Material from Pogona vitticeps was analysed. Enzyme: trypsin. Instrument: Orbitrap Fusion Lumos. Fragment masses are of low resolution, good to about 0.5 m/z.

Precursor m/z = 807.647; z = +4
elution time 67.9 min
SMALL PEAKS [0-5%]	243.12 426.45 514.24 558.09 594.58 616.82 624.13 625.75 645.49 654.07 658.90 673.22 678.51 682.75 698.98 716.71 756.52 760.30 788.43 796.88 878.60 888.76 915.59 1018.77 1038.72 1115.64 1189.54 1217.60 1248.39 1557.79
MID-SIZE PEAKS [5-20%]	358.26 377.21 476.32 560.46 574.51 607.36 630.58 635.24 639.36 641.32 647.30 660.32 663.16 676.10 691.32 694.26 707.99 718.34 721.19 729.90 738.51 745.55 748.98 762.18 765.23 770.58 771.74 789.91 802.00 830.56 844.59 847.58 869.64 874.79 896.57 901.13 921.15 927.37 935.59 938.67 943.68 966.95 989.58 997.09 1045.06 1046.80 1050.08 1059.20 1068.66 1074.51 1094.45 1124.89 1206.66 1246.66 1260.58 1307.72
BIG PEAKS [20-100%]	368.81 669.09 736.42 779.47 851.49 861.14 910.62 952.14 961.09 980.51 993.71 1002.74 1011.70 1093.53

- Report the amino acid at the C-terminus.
  R, arginine.

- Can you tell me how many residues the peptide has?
  Number of residues: 29.

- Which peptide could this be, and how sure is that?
  DSDSVRGGGKDWPTVYVTTILEDPYVMAR
Conf.: 0.99

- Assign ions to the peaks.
  368.81 → y6 2+
377.21 → y3
476.32 → y4
574.51 → b16 3+
639.36 → y5
660.32 → b6
729.90 → b14 2+
736.42 → y6
779.47 → b15 2+
851.49 → y7
861.14 → b16 2+
910.62 → b17 2+
952.14 → b18-H2O 2+
961.09 → b18 2+
980.51 → y8
1002.74 → b19-H2O 2+
1011.70 → b19 2+
1059.20 → b20-H2O 2+
1074.51 → b11
1093.53 → y9
1094.45 → y9 isotope
1206.66 → y10
1246.66 → b23 2+
1260.58 → b12
1307.72 → y11
1557.79 → b15

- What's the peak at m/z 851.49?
  That's y7 at m/z 851.49, in other words the last 7 residues (DPYVMAR), charge 1+.

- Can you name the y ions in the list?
  y3, y4, y5, y6, y7, y8, y9, y10 and y11.

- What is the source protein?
  Glutamate receptor (LOC110088229, A0A6J0V3G7), residues 36 to 64.

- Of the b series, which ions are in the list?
  b6, b11, b12, b14, b15, b16, b17, b18, b19 and b23.